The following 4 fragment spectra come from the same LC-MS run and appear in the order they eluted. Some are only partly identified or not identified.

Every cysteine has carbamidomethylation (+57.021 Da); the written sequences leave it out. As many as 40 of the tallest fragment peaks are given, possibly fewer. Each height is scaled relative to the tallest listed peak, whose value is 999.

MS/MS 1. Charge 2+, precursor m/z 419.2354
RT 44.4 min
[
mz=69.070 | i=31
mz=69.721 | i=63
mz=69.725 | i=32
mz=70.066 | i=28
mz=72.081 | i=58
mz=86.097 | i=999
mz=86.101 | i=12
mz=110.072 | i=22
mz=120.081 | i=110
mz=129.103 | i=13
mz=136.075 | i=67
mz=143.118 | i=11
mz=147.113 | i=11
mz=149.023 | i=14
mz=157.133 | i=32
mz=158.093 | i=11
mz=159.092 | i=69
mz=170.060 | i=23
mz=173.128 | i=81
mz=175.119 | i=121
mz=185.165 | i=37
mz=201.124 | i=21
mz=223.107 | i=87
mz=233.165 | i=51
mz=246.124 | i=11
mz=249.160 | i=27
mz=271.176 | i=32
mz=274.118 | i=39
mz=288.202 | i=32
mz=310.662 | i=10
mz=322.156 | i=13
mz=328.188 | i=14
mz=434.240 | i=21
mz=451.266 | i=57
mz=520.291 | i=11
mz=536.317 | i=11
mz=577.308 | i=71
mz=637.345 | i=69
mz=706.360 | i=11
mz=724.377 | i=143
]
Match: LFGPFTR
Estimated probability: 0.80
Matched peaks:
| m/z | ion |
|---|---|
| 70.066 | imm P |
| 86.097 | imm L/I |
| 120.081 | imm F |
| 158.093 | y1-NH3 |
| 175.119 | y1 |
| 233.165 | a2 |
| 520.291 | y4 |
| 577.308 | y5 |
| 706.360 | y6-H2O |
| 724.377 | y6 |

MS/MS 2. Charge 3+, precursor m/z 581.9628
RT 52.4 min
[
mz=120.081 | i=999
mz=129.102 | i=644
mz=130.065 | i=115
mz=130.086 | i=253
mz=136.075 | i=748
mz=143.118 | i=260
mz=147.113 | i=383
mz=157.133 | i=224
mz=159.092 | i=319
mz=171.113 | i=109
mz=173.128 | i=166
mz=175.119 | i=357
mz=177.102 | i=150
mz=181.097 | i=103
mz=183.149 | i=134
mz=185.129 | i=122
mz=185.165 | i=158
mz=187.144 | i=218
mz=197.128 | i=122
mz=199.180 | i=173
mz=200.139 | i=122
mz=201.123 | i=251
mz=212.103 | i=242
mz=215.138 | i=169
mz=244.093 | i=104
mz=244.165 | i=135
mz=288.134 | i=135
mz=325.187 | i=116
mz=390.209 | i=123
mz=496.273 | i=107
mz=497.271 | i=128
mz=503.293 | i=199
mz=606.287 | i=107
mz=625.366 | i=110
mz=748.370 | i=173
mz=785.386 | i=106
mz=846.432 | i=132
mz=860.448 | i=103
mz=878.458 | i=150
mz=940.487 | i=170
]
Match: LAGGYENVPTVDIHMK
Estimated probability: 0.60
Matched peaks:
| m/z | ion |
|---|---|
| 129.102 | y1-H2O |
| 130.086 | y1-NH3 |
| 136.075 | imm Y |
| 147.113 | y1 |
| 157.133 | a2 |
| 185.129 | b2 |
| 940.487 | y8 |

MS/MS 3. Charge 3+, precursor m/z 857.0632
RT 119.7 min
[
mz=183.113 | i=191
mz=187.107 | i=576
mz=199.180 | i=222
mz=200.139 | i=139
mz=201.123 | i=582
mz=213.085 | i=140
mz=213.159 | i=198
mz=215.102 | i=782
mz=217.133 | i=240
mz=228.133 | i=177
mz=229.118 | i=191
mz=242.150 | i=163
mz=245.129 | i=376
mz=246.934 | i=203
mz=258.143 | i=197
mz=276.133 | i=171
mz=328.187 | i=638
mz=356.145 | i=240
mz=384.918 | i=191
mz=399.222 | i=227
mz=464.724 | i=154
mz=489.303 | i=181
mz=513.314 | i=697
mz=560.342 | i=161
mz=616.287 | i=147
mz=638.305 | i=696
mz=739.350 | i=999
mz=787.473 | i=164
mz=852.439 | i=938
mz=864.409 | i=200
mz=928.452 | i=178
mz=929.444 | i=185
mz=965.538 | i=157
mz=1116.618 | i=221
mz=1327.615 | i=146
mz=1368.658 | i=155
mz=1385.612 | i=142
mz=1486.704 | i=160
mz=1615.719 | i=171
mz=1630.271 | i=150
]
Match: DVVCEDEDAFCLSLENIATLQK
Estimated probability: 0.60
Matched peaks:
| m/z | ion |
|---|---|
| 187.107 | a2 |
| 215.102 | b2 |
| 258.143 | y2-NH3 |
| 489.303 | y4 |
| 560.342 | y5 |
| 787.473 | y7 |
| 1116.618 | y10 |

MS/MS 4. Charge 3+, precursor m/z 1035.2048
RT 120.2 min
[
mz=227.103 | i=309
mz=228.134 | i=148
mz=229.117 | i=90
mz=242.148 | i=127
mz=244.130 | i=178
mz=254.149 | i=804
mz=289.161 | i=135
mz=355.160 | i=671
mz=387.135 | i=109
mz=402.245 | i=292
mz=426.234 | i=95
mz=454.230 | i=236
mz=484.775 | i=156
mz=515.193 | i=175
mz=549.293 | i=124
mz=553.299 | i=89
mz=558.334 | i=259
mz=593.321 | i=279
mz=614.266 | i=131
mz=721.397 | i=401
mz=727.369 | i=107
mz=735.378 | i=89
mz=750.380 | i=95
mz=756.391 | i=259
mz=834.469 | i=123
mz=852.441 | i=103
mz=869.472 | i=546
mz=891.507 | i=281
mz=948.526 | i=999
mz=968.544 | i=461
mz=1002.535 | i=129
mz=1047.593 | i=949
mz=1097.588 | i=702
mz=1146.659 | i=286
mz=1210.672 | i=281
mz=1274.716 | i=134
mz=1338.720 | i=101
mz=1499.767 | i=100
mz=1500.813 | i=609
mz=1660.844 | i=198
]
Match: no peptide assigned

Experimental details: The sample originates from Homo sapiens. The study examines how stable lentiviral overexpression of HDAC5 changes the proteome of four urothelial carcinoma cell lines (RT112, VM-Cub-1, SW1710, UM-UC-3), each compared with its vector-only control. A benign immortalized urothelial cell line (HBLAK) with vector only was included as a non-cancerous reference. Cells lysed in urea/thiourea/CHAPS buffer, proteins stacked in acrylamide gel, in-gel trypsin digestion; label-free LC-MS on Ultimate 3000 RSLC with 2 h gradient and Q Exactive Plus, data-dependent top10; MaxQuant LFQ. enzyme=trypsin. Ions fragmented via HCD.